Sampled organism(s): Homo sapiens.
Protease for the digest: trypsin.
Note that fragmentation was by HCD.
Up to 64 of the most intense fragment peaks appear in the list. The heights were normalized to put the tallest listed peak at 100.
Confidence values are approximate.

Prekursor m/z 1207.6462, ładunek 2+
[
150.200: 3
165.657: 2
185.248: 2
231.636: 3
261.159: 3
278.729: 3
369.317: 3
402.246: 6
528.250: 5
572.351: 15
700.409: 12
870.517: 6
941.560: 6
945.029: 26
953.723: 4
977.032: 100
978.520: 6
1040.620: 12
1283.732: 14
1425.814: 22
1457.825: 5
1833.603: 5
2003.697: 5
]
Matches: {"FISNPPSM(+15.99)VAAGSVVAAVQGLNLR": "fairly confident"}
Modified residues: oxidation on M8 | Calculated monoisotopic mass: 2413.2788 Da | Precursor error: -0.4 ppm | Intensity explained: 85% | Protein match: G1/S-specific cyclin-D1 (CCND1, P24385) | Species: Homo sapiens | Order taken from the database: F1-I2, S3-N4, P5-V9, G12-V14, A17-V18, G20-L21, N22-R24
Peak labels: b2 at 261.159 | y3 at 402.246 | internal PPSM(+15.99)V at 528.250 | y5 at 572.351 | y6 at 700.409 | y8 at 870.517 | y9 at 941.560 | y20-CH4SO²⁺ at 945.029 | y20²⁺ at 977.032 | y10 at 1040.620 | y13 at 1283.732 | y15 at 1425.814